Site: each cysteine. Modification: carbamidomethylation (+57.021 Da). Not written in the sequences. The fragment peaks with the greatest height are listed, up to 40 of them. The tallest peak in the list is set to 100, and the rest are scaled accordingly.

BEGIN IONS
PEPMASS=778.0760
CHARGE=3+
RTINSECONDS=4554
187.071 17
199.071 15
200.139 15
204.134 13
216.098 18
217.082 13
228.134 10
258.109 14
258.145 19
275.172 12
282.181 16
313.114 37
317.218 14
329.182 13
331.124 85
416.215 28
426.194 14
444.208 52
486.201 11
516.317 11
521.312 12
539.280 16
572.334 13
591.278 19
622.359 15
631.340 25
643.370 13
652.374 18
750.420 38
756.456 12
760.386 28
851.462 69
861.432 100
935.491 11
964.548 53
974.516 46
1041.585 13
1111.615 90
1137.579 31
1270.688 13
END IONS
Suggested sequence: ADAPALLSGIASQYITEDQLQK
Assignment confidence: firm
Competing matches: none
Error: +4.4 ppm
Explained intensity: 34%
Bond coverage: 11 of 21
Source protein: Aminopeptidase (PSYICH_LOCUS12118, A0A9P0D8E9)
Position in protein: 850-871
Protein's organism: Psylliodes chrysocephalus
Order not fixed by the main ion series: A1-D2, P4-A5, L7-Q13, Q19-L20, Q21-K22
Identified fragments: 275.172: y(2) +QK, 516.317: y(4) +QL, 631.340: y(5) +D, 760.386: y(6) +E, 861.432: y(7) +T, 974.516: y(8) +I, 1137.579: y(9) +Y, 187.071: b(2) +AD, 258.109: b(3) +A, 426.194: b(5) +PA, 539.280: b(6) +L, 258.145: y(2)-NH3, 282.181: PAL internal, 329.182: SGIA internal

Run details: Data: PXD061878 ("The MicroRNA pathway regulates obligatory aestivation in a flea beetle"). Sample origin: Psylliodes chrysocephalus. Sample conditions: material: whole body, adult females (pool of 4). Protein digestion was performed with trypsin. Acquired on Q Exactive with HCD.